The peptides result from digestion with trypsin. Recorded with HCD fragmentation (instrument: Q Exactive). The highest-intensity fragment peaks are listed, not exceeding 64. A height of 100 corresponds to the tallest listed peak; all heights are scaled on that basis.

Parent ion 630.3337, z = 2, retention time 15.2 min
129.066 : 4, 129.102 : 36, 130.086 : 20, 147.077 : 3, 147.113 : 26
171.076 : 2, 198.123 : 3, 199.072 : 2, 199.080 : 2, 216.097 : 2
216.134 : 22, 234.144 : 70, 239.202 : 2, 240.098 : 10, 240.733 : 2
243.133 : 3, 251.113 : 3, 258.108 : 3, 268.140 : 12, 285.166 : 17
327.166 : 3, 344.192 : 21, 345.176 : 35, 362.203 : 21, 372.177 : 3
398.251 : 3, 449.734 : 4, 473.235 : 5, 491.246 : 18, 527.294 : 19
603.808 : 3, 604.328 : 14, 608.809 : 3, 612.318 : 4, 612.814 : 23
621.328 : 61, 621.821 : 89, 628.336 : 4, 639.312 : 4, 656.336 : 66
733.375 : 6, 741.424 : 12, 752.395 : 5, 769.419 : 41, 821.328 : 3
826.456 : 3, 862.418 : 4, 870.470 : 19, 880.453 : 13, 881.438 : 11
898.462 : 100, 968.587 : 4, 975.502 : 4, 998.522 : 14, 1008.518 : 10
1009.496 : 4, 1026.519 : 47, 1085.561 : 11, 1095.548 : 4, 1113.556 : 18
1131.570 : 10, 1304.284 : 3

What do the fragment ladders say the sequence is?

With a charge of 2+, the precursor at m/z 630.3337 amounts to 1258.653 Da as a neutral molecule.

y ions, from the C-terminus, starting at water plus a proton (19.018):
y1 147.113: +128.095 = K
y2 234.144: +87.031 = S
y3 362.203: +128.059 = Q
y4 491.246: +129.043 = E
y5 604.328: +113.082 = L/I
y6 733.375: +129.047 = E
y7 862.418: +129.043 = E
y8 975.502: +113.084 = L/I
Delta mass, final y ion to intact peptide (MH+): 284.16 = a gap that fits Q + R (order open)

b-ion series, N-terminus onward, starting at 1.007 (a proton):
b2 285.166: +284.159 = a gap that fits Q + R (order open)
b3 398.251: +113.085 = L/I
b4 527.294: +129.043 = E
b5 656.336: +129.042 = E
b6 769.419: +113.083 = L/I
b7 898.462: +129.043 = E
b8 1026.519: +128.057 = Q
b9 1113.556: +87.037 = S
Gap between the last b ion and the whole peptide (MH+, less water): 128.09 = K

Putting the steps together: <284.159>LEELEQSK. This is not a full sequence. L stands for leucine or isoleucine, which have the same mass.

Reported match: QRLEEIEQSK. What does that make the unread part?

QR accounts for the 284.159 gap (calc. 284.160).
Total: 1258.652 Da calculated, 1258.653 Da from the precursor.

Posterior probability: 99%
Assignments: 147.11 y1 | 234.14 y2 | 362.20 y3 | 491.25 y4 | 604.33 y5 | 733.38 y6 | 862.42 y7 | 975.50 y8 | 285.17 b2 | 398.25 b3 | 527.29 b4 | 656.34 b5 | 769.42 b6 | 898.46 b7 | 449.73 b7²⁺ | 1026.52 b8 | 1113.56 b9 | 129.10 y1-H2O | 130.09 y1-NH3 | 216.13 y2-H2O | 344.19 y3-H2O | 345.18 y3-NH3 | 473.24 y4-H2O | 268.14 b2-NH3 | 639.31 b5-NH3 | 752.40 b6-NH3 | 880.45 b7-H2O | 881.44 b7-NH3 | 1008.52 b8-H2O | 1009.50 b8-NH3 | 1095.55 b9-H2O | 741.42 a6 | 870.47 a7 | 998.52 a8 | 1085.56 a9 | 621.33 precursor-H2O²⁺ | 621.82 precursor-NH3²⁺ | 216.10 internal QS | 240.10 internal EQ-H2O | 243.13 internal LE | 258.11 internal EQ | 372.18 internal LEE